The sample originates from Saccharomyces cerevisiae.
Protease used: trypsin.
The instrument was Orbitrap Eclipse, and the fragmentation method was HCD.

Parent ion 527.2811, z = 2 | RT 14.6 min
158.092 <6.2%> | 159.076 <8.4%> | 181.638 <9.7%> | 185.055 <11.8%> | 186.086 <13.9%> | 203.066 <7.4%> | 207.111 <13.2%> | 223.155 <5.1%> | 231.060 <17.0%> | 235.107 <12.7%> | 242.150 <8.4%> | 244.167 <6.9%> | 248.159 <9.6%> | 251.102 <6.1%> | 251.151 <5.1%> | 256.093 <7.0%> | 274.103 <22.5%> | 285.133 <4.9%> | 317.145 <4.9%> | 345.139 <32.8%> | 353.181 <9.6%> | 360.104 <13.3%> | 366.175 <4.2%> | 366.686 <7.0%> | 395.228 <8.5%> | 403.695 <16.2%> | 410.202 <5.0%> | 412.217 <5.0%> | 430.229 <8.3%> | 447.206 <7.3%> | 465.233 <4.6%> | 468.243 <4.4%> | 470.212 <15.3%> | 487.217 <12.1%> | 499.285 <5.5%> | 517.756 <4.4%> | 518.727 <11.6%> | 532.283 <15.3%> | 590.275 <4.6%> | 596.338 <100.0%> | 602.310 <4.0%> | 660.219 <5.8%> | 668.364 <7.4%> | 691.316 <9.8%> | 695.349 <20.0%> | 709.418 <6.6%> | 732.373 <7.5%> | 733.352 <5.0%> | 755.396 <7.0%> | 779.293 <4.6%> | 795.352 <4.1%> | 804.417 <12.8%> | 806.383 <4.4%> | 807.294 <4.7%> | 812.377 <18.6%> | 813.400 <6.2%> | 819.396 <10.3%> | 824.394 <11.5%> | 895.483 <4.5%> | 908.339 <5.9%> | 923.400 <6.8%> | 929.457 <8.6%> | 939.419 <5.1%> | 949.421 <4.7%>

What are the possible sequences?
ASDAIPPASPK
P(correct): 99%

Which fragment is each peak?
b2	159.076
y2	244.167
b3-H2O	256.093
b3	274.103
a4	317.145
b4	345.139
PPAS internal	353.181
y5	499.285
y6	596.338
y7	709.418
y9	895.483

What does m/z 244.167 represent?
At m/z 244.167: y2, corresponding to the last 2 residues (PK), charge 1+.